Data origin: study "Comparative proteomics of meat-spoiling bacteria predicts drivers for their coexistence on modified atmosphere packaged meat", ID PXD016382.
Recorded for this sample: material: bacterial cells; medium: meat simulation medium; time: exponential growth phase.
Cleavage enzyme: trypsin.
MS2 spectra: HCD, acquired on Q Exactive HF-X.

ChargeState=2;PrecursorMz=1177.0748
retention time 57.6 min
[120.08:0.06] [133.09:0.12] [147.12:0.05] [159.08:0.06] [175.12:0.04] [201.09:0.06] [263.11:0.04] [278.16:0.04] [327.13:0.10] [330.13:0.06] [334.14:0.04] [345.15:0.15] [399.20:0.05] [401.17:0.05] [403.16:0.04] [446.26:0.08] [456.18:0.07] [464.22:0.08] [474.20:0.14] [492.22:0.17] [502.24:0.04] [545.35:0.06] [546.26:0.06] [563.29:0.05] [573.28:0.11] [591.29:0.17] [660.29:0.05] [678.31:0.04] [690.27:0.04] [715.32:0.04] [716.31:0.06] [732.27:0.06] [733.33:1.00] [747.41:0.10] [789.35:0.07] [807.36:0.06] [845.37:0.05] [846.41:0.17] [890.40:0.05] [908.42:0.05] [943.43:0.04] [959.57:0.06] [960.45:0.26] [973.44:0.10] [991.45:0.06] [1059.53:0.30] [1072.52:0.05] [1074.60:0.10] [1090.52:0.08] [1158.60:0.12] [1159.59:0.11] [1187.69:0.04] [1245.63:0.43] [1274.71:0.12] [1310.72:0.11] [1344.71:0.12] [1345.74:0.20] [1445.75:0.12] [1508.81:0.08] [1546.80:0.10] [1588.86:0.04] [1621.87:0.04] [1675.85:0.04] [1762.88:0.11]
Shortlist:
1. SAADFVSETTVSVVNLPNDEMK - 90%
PTMs: none; Precursor error: +8.3 ppm; Bond coverage: 16 of 21; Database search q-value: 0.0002; From protein: Ribonuclease Y (rny, A0A1D2LR56); Position in protein: 201-222; Species: Brochothrix thermosphacta
Fragment annotation:
[120.08:0.06] [Imm-F] [133.09:0.12] [?] [147.12:0.05] [y1] [159.08:0.06] [b2] [175.12:0.04] [?] [201.09:0.06] [?] [263.11:0.04] [DF internal] [278.16:0.04] [y2] [327.13:0.10] [b4-H2O] [330.13:0.06] [?] [334.14:0.04] [ADF internal] [345.15:0.15] [b4] [399.20:0.05] [?] [401.17:0.05] [?] [403.16:0.04] [?] [446.26:0.08] [?] [456.18:0.07] [PNDE internal] [464.22:0.08] [a5] [474.20:0.14] [b5-H2O] [492.22:0.17] [b5] [502.24:0.04] [?] [545.35:0.06] [?] [546.26:0.06] [?] [563.29:0.05] [a6] [573.28:0.11] [b6-H2O] [591.29:0.17] [b6] [660.29:0.05] [?] [678.31:0.04] [b7] [690.27:0.04] [?] [715.32:0.04] [y6-H2O] [716.31:0.06] [y6-NH3] [732.27:0.06] [?] [733.33:1.00] [y6] [747.41:0.10] [?] [789.35:0.07] [b8-H2O] [807.36:0.06] [b8] [845.37:0.05] [?] [846.41:0.17] [y7] [890.40:0.05] [b9-H2O] [908.42:0.05] [b9] [943.43:0.04] [y8-NH3] [959.57:0.06] [?] [960.45:0.26] [y8] [973.44:0.10] [?] [991.45:0.06] [b10-H2O] [1059.53:0.30] [y9] [1072.52:0.05] [?] [1074.60:0.10] [?] [1090.52:0.08] [b11-H2O] [1158.60:0.12] [y10] [1159.59:0.11] [?] [1187.69:0.04] [?] [1245.63:0.43] [y11] [1274.71:0.12] [?] [1310.72:0.11] [?] [1344.71:0.12] [y12] [1345.74:0.20] [?] [1445.75:0.12] [y13] [1508.81:0.08] [?] [1546.80:0.10] [y14] [1588.86:0.04] [?] [1621.87:0.04] [?] [1675.85:0.04] [y15] [1762.88:0.11] [y16]